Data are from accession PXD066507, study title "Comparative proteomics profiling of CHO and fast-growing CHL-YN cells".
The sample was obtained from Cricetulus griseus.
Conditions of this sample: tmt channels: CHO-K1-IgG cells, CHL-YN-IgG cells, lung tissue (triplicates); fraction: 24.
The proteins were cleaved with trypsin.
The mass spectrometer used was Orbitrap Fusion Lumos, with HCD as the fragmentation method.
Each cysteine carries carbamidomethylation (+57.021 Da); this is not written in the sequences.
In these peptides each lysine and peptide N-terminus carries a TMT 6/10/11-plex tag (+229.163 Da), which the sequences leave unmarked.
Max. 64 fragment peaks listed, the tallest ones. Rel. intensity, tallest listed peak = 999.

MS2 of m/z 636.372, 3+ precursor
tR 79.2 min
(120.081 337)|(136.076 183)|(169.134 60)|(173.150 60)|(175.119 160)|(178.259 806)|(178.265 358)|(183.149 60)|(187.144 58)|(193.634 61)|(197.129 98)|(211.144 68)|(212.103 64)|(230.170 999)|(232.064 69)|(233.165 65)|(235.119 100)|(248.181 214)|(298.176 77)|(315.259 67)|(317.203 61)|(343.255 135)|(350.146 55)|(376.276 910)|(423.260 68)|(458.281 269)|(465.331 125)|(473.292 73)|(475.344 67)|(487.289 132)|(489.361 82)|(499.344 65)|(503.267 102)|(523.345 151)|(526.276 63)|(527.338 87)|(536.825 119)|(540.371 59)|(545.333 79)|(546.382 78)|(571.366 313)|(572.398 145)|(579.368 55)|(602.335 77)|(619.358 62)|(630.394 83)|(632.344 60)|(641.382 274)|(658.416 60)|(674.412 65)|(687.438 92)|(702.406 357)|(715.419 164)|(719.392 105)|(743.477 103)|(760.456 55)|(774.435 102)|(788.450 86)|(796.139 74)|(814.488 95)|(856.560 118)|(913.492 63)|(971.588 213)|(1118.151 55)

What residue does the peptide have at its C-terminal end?
R, arginine.

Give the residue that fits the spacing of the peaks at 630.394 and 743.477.
Here the gap is 113.083, a match for leucine or isoleucine (L/I) with its residue mass of 113.084.

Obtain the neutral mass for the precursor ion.
1906.094 Da, where the mass equals 3 times (m/z − 1.00728).

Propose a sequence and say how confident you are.
IDLMPHDLITQLLR, almost certain, 99%

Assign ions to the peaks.
- 175.119: y1
- 630.394: y5
- 743.477: y6
- 856.560: y7
- 971.588: y8
- 343.255: b1
- 458.281: b2
- 571.366: b3
- 702.406: b4
- 526.276: b7^2
- 315.259: a1
- 674.412: a4
- 230.170: whole tag

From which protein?
Gamma-tubulin complex component (Tubgcp2, A0A8C2LCP4), residues 575 to 588.

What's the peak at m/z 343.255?
The peak at m/z 343.255 is assigned to b1, which represents the first residue (I), charge 1+.